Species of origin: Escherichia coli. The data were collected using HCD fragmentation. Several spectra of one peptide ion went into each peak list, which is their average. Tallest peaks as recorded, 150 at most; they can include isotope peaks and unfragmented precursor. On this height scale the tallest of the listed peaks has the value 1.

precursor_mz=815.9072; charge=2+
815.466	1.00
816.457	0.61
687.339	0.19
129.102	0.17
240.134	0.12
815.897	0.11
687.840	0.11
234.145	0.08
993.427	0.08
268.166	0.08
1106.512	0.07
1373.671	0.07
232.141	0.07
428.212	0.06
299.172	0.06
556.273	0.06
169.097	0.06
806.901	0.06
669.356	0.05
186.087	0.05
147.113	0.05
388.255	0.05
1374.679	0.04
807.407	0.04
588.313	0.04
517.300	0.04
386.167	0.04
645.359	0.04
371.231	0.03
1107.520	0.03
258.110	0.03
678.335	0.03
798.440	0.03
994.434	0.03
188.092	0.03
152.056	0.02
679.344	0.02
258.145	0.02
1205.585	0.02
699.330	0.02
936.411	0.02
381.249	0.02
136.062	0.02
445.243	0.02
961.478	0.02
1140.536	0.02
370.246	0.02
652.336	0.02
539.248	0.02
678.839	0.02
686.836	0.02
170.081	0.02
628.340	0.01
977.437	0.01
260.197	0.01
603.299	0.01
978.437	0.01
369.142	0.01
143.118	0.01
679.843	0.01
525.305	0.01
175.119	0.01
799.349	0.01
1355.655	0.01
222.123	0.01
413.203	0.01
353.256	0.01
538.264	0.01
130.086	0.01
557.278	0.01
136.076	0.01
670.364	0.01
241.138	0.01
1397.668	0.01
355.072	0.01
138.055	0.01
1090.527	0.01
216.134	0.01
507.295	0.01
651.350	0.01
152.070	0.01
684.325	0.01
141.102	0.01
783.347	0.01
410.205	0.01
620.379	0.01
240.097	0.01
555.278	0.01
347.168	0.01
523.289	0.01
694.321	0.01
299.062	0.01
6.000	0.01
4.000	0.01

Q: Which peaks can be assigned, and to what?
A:
- 147.113: y1 +K
- 234.145: y2 +S
- 413.203: y3 +Y[+15.9949]
- 555.278: y5 +AA
- 684.325: y6 +E
- 799.349: y7 +D
- 936.411: y8 +H
- 993.427: y9 +G
- 1106.512: y10 +L
- 1205.585: y11 +V
- 603.299: y11^2
- 1373.671: y13 +PA
- 687.339: y13^2
- 258.145: b2 +EK
- 525.305: b5 +PAV
- 1397.668: b13
- 129.102: y1-H2O
- 130.086: y1-NH3
- 216.134: y2-H2O
- 1355.655: y13-H2O
- 678.335: y13-H2O^2
- 240.134: b2-H2O
- 507.295: b5-H2O
- 620.379: b6-H2O
- 806.901: p-H2O^2
- 815.897: p^2
- 141.102: internal-PA-CO
- 169.097: internal-PA
- 268.166: internal-PAV
- 381.249: internal-PAVL
- 136.076: immonium Y
- 241.138: b2-H2O M+1
- 678.839: y13-H2O^2 M+1
- 679.344: y13-H2O^2 M+2
- 679.843: y13-H2O^2 M+3
- 687.840: y13^2 M+1
- 807.407: p-H2O^2 M+1
- 994.434: y9 M+1
- 1107.520: y10 M+1
- 1374.679: y13 M+1

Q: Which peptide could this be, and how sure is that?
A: EKPAVLGHDEAAY[+15.9949]SK
Confidence: very strong, 99%

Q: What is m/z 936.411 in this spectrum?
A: m/z 936.411 corresponds to y8, i.e. the last 8 residues (HDEAAYSK), charge 1+.

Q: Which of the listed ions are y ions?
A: y1, y2, y3, y5, y6, y7, y8, y9, y10, y11 and y13.

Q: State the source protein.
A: Peptidoglycan-associated lipoprotein (pal, P0A912), residues 151 to 165.